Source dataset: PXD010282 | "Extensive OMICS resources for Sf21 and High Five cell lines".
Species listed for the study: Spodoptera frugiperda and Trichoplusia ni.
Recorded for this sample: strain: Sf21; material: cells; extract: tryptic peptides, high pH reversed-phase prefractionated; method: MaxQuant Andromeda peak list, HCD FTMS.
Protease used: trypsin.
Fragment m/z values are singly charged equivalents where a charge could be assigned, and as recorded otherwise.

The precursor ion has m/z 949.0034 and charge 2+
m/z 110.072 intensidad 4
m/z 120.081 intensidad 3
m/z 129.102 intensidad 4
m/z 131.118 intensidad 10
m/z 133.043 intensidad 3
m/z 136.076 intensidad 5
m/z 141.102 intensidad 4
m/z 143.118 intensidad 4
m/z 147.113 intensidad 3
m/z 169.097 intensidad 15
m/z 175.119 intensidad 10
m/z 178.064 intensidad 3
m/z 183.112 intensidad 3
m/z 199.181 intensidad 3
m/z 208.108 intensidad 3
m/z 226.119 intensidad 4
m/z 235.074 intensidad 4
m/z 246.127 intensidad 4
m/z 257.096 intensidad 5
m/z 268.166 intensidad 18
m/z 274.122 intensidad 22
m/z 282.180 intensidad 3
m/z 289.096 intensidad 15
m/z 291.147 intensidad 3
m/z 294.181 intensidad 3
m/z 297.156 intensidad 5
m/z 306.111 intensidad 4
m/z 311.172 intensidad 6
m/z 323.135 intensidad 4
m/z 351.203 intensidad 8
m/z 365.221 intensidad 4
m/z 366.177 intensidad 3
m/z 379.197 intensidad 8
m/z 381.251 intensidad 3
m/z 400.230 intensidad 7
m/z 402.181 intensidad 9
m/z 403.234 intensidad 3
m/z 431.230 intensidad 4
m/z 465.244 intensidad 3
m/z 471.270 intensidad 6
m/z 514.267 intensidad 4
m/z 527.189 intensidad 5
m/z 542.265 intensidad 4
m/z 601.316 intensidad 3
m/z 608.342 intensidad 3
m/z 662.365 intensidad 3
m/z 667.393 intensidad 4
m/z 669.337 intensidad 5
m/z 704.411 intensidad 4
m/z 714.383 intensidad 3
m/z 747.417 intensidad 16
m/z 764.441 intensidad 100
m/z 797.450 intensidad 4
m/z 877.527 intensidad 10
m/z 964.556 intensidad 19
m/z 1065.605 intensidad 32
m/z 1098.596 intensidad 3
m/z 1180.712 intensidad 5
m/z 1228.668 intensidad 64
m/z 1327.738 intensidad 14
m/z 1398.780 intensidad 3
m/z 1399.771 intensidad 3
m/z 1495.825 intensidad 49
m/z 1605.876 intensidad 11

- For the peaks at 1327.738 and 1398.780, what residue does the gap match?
  Delta = 71.042; match: alanine (A) (residue mass 71.037).

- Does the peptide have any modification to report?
  Yes, record carbamidomethylation on C2.

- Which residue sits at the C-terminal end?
  Residue: arginine (R).

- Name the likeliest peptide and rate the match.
  LC[+57.0215]QPAVYTSIPPVAGPAR
Conf.: very strong, 99%
Alternative assignments: nothing close

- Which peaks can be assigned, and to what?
  y1 (175.119), y4 (400.230), y5 (471.270), y7 (667.393), y8 (764.441), y9 (877.527), y10 (964.556), y11 (1065.605), y12 (1228.668), y13 (1327.738), y14 (1398.780), y15 (1495.825), b2 (274.122), b3 (402.181), b6 (669.337), y8-NH3 (747.417), y16-H2O (1605.876), a2 (246.127), int. PA-CO (141.102), int. PA (169.097), int. QP (226.119), int. PAV (268.166), int. C[+57.0215]Q (289.096), int. PPV (294.181), int. QPA (297.156), int. PPVA (365.221), int. PAVY (431.230), C(cam) immonium (133.043), Y immonium (136.076)

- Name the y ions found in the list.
  y1, y4, y5, y7, y8, y9, y10, y11, y12, y13, y14 and y15.

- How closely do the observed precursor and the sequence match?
  The expected m/z is 949.0037, making the error -0.3 ppm.

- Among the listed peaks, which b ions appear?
  b2, b3 and b6.